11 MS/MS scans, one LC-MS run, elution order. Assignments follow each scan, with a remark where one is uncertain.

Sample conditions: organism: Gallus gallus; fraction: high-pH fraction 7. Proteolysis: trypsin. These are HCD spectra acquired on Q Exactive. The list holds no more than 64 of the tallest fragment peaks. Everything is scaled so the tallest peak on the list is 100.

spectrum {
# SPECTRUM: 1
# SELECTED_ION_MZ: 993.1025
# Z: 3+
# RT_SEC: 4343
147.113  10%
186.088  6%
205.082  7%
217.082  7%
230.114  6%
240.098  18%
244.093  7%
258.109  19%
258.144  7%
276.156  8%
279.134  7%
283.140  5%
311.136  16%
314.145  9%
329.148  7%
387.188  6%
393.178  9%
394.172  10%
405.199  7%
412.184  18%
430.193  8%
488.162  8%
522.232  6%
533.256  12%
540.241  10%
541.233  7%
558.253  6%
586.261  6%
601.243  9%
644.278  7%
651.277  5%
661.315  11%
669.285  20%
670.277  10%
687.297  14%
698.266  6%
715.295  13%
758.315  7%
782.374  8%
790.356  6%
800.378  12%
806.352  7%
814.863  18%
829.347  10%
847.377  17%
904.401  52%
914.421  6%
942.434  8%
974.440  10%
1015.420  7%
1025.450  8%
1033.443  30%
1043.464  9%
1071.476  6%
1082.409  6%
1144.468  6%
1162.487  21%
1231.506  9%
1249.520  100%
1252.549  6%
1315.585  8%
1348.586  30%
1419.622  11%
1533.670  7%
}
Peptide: EQATQELNESNAQNAVSEEGGEQQEEK selected as M+1
Confidence in the match: firm, 99%
Cleavages seen: 23 of 26; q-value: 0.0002; Protein match: THAP domain containing 12 (THAP12, A0A8V0X560)
Matched peaks: {"147.113": "y1", "276.156": "y2", "405.199": "y3", "533.256": "y4", "661.315": "y5", "790.356": "y6", "847.377": "y7", "904.401": "y8", "1033.443": "y9", "1162.487": "y10", "1249.520": "y11", "1348.586": "y12", "1419.622": "y13", "1533.670": "y14", "258.109": "b2", "329.148": "b3", "430.193": "b4", "558.253": "b5", "687.297": "b6", "800.378": "b7", "914.421": "b8", "1043.464": "b9", "1315.585": "b12", "258.144": "y2-H2O", "387.188": "y3-H2O", "1144.468": "y10-H2O", "1231.506": "y11-H2O", "240.098": "b2-H2O", "311.136": "b3-H2O", "412.184": "b4-H2O", "540.241": "b5-H2O", "669.285": "b6-H2O", "782.374": "b7-H2O", "1025.450": "b9-H2O", "230.114": "a2", "186.088": "internal NA", "217.082": "internal ES", "244.093": "internal NE", "314.145": "internal NAQ"}

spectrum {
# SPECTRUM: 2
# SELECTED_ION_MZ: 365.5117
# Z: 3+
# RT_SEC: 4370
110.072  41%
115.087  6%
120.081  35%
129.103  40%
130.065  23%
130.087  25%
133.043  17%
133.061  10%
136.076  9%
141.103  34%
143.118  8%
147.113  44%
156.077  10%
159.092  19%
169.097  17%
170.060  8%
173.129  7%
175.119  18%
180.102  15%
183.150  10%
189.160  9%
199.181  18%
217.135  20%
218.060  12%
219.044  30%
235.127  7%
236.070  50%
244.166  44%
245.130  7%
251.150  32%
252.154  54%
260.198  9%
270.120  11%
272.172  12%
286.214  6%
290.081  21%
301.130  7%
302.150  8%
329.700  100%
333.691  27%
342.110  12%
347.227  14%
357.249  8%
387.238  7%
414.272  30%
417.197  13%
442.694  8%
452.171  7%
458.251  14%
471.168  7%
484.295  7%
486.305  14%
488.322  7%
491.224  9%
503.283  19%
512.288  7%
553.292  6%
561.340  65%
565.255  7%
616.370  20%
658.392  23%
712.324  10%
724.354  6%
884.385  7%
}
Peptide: LPC[+57.0215]GHLFHN
Confidence in the match: good, 85%
Precursor mass error: +0.5 ppm; Cleavages seen: 6 of 8; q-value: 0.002; Termini: one end was not made by the enzyme
Matched peaks: {"133.061": "y1", "270.120": "y2", "724.354": "y6", "884.385": "y7", "442.694": "y7²⁺", "491.224": "y8²⁺", "565.255": "b5", "183.150": "a2", "110.072": "Imm-H", "120.081": "Imm-F", "133.043": "Imm-C(cam)"}

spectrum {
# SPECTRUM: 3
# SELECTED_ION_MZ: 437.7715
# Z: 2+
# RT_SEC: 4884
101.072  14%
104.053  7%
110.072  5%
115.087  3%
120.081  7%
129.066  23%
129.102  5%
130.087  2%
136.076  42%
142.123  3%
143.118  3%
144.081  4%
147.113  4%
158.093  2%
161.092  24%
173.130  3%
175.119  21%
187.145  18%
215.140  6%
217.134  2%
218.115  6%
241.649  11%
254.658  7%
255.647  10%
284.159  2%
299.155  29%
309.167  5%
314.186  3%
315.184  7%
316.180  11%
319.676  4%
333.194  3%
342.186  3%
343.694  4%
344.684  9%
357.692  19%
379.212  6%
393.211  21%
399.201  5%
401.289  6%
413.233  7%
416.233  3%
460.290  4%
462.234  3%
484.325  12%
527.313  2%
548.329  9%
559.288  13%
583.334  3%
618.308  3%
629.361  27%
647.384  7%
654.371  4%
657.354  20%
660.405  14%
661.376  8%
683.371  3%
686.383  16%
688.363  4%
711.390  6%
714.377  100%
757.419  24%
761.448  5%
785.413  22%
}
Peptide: LTSLTLAR
Confidence in the match: tentative, 60%
Matched peaks: {"175.119": "y1", "460.290": "y4", "660.405": "y6", "761.448": "y7", "215.140": "b2", "158.093": "y1-NH3", "284.159": "b3-H2O", "187.145": "a2"}

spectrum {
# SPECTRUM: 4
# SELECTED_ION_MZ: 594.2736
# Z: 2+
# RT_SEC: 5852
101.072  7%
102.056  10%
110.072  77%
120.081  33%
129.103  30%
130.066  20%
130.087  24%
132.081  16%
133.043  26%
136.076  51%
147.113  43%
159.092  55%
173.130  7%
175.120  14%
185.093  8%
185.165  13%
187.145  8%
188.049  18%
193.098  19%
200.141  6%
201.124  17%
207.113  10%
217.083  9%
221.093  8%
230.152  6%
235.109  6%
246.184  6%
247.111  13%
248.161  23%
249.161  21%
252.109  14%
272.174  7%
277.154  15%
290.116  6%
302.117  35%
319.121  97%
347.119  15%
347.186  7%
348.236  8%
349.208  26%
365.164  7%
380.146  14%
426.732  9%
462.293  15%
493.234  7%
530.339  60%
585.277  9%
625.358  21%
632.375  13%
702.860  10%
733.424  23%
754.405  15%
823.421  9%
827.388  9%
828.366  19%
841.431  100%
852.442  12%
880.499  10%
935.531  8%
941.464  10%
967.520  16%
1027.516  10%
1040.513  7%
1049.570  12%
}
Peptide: C[+57.0215]WSEYLTTK
Confidence in the match: firm, 99%
Precursor mass error: -0.2 ppm; Cleavages seen: 8 of 8; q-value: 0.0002; Termini: one end was not made by the enzyme
Matched peaks: {"147.113": "y1", "248.161": "y2", "349.208": "y3", "462.293": "y4", "625.358": "y5", "754.405": "y6", "841.431": "y7", "1027.516": "y8", "347.119": "b2", "129.103": "y1-H2O", "130.087": "y1-NH3", "230.152": "y2-H2O", "823.421": "y7-H2O", "133.043": "a1", "319.121": "a2", "585.277": "precursor-H2O²⁺", "217.083": "internal SE", "249.161": "internal YL-CO", "277.154": "internal YL", "380.146": "internal SEY", "493.234": "internal SEYL", "102.056": "Imm-E", "136.076": "Imm-Y", "159.092": "Imm-W"}

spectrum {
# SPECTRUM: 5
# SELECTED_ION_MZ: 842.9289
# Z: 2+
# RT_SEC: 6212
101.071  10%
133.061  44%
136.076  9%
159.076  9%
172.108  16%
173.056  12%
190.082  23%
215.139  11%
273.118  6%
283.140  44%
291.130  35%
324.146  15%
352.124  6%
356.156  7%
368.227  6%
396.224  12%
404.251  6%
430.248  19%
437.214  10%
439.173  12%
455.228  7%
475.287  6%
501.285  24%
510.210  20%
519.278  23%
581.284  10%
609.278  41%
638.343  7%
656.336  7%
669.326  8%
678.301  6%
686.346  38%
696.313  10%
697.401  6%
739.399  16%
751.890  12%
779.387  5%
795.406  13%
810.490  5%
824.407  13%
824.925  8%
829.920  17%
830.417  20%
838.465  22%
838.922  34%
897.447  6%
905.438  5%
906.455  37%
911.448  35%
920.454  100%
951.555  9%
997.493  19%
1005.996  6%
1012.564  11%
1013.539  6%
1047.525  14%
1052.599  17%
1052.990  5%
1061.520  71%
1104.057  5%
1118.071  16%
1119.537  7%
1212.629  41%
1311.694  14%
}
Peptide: GAGSTVC[+57.0215]TIVTYQTVK
Confidence in the match: firm, 99%
Precursor mass error: -4.1 ppm; Cleavages seen: 9 of 15; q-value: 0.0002; Termini: one end was not made by the enzyme
Matched peaks: {"475.287": "y4", "638.343": "y5", "739.399": "y6", "838.465": "y7", "951.555": "y8", "1052.599": "y9", "1212.629": "y10", "1311.694": "y11", "273.118": "b4", "356.156": "b5-H2O", "455.228": "b6-H2O", "101.071": "a2", "136.076": "Imm-Y"}

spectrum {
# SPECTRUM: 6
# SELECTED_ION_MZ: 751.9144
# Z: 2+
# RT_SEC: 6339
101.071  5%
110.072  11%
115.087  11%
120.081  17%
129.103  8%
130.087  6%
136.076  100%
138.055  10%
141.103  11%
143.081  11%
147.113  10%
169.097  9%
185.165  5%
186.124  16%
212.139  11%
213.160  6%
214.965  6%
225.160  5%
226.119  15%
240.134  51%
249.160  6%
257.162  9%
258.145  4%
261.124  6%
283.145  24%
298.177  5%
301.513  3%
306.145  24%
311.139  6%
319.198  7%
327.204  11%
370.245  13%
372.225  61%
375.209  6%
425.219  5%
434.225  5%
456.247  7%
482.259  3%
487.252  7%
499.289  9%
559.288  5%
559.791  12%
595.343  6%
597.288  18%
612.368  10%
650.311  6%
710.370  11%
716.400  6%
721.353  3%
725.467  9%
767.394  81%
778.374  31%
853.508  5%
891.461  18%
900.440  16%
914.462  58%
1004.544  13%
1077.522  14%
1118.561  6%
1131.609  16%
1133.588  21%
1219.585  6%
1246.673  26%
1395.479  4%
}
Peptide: AK[+57.0215]IELLGAYDPQK
Confidence in the match: fair, 75%
Matched peaks: {"147.113": "y1", "372.225": "y3", "487.252": "y4", "650.311": "y5", "721.353": "y6", "778.374": "y7", "891.461": "y8", "1004.544": "y9", "1133.588": "y10", "1246.673": "y11", "716.400": "y12²⁺", "257.162": "b2", "370.245": "b3", "499.289": "b4", "612.368": "b5", "853.508": "b8", "1131.609": "b10", "129.103": "y1-H2O", "130.087": "y1-NH3", "258.145": "y2-NH3", "240.134": "b2-NH3", "482.259": "b4-NH3", "595.343": "b5-NH3", "226.119": "internal PQ", "101.071": "Imm-Q", "136.076": "Imm-Y"}

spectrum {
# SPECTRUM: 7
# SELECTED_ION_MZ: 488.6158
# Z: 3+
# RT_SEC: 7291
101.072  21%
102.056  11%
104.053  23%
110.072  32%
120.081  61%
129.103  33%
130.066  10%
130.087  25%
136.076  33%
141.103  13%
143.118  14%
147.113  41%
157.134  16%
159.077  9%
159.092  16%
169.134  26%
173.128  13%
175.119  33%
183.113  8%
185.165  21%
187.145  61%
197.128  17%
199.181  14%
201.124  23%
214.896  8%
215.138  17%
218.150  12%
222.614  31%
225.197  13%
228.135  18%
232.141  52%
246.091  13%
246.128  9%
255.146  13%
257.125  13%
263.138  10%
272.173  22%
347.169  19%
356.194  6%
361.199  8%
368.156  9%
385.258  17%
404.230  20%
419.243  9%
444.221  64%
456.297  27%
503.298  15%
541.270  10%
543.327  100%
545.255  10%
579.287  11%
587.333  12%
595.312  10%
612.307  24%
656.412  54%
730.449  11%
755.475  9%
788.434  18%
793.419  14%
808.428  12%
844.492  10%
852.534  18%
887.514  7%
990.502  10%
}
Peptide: GAVQQGAPVLSALPR
Confidence in the match: firm, 99%
Precursor mass error: -0.0 ppm; Cleavages seen: 11 of 14; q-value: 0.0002; Termini: one end was not made by the enzyme
Matched peaks: {"175.119": "y1", "272.173": "y2", "385.258": "y3", "456.297": "y4", "543.327": "y5", "656.412": "y6", "755.475": "y7", "852.534": "y8", "228.135": "b3", "356.194": "b4", "541.270": "b6", "612.307": "b7", "808.428": "b9", "255.146": "y2-NH3", "101.072": "a2", "257.125": "internal QGA"}

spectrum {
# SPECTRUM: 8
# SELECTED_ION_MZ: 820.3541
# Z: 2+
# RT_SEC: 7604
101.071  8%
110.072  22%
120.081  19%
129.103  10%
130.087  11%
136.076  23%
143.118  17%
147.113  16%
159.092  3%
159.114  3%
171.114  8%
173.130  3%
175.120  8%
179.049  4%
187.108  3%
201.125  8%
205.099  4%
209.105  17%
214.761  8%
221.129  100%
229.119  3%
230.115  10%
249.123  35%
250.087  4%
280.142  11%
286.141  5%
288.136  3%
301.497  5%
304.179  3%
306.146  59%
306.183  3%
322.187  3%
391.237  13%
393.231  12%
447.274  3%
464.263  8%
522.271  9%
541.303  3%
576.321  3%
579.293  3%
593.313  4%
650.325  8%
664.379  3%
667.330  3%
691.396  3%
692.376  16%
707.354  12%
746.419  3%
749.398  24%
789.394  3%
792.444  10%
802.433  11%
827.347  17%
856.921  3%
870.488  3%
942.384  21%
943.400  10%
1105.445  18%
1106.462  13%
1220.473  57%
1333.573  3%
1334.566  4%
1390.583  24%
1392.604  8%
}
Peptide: TFGIDYDC[+57.0215]NC[+57.0215]FVK selected as M+1
Confidence in the match: firm, 99%
Cleavages seen: 8 of 12; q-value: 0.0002
Matched peaks: {"147.113": "y1", "667.330": "y5", "827.347": "y6", "942.384": "y7", "1105.445": "y8", "1220.473": "y9", "1333.573": "y10", "1390.583": "y11", "249.123": "b2", "306.146": "b3", "129.103": "y1-H2O", "130.087": "y1-NH3", "288.136": "b3-H2O", "221.129": "a2", "143.118": "internal GI-CO", "171.114": "internal GI", "201.125": "internal ID-CO", "205.099": "internal FG", "229.119": "internal ID", "286.141": "internal GID", "120.081": "Imm-F", "136.076": "Imm-Y", "1334.566": "y10 13C"}

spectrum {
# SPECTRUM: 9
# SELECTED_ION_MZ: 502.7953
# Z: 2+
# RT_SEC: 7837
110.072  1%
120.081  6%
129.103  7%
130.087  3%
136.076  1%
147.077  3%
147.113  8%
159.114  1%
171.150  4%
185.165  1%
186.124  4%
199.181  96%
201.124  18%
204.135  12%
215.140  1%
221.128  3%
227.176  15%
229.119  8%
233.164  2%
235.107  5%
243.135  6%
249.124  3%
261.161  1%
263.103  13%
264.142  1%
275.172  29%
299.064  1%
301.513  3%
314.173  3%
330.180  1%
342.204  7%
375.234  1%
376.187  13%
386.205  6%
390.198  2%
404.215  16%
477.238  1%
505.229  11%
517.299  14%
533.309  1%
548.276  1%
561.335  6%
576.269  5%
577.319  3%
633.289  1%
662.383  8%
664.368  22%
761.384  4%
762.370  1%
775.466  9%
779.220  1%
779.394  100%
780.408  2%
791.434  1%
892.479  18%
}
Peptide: DILTSVISR selected as M+1
Confidence in the match: tentative, 55%
Matched peaks: {"375.234": "y3", "561.335": "y5", "662.383": "y6", "775.466": "y7", "229.119": "b2", "342.204": "b3", "201.124": "a2"}

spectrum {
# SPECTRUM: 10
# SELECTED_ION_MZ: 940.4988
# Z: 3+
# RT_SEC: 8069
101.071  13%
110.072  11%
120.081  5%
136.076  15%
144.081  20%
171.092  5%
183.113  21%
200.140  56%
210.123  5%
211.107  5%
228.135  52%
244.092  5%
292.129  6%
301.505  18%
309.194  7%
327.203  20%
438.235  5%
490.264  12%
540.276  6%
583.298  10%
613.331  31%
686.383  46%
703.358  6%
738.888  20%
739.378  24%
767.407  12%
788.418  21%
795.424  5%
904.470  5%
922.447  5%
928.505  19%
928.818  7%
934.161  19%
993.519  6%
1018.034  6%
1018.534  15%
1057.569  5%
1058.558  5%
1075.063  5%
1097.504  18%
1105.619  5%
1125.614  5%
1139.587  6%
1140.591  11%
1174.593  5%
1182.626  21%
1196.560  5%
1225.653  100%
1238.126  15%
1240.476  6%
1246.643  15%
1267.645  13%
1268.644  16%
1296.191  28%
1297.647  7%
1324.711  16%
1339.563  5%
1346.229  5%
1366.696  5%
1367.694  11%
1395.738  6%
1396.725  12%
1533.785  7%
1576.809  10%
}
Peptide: QVVQDTIQVFQHAVPAEGK[+58.0055]PVTNQK
Confidence in the match: tentative, 40%
Matched peaks: {"490.264": "y4", "686.383": "y6", "1058.558": "y9", "1396.725": "y13", "1533.785": "y14", "767.407": "y14²⁺", "1018.534": "y18²⁺", "1075.063": "y19²⁺", "1125.614": "y20²⁺", "1346.229": "y24²⁺", "228.135": "b2", "327.203": "b3", "1174.593": "y21-NH3²⁺", "1238.126": "y22-H2O²⁺", "210.123": "b2-H2O", "211.107": "b2-NH3", "309.194": "b3-H2O", "438.235": "b4-NH3", "993.519": "b9-H2O", "1140.591": "b10-H2O", "1268.644": "b11-H2O", "703.358": "b12-H2O²⁺", "738.888": "b13-H2O²⁺", "739.378": "b13-NH3²⁺", "1576.809": "b14-NH3", "788.418": "b14-H2O²⁺", "101.071": "a1", "200.140": "a2", "244.092": "internal QD", "540.276": "internal PVTNQ", "110.072": "Imm-H", "120.081": "Imm-F"}

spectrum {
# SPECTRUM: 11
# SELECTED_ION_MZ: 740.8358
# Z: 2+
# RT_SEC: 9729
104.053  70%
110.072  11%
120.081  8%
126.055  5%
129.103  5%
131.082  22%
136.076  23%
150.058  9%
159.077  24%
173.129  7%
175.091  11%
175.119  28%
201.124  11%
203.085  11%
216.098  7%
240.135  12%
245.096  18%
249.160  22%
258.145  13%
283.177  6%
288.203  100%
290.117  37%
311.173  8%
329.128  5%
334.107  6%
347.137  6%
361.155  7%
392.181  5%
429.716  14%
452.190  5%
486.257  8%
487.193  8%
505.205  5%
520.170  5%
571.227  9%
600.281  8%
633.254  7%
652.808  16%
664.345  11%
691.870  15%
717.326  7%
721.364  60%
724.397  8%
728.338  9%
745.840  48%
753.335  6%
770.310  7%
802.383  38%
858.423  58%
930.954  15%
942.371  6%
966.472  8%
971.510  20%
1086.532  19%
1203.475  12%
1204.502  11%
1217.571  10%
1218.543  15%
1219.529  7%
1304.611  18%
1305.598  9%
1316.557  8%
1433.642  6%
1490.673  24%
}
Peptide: LYDAAGHPFMDLM
Confidence in the match: tentative, 40%
Matched peaks: {"150.058": "y1", "753.335": "y6", "1204.502": "y11", "392.181": "b3", "728.338": "b7", "1218.543": "b11", "249.160": "a2", "104.053": "Imm-M", "110.072": "Imm-H", "120.081": "Imm-F", "136.076": "Imm-Y"}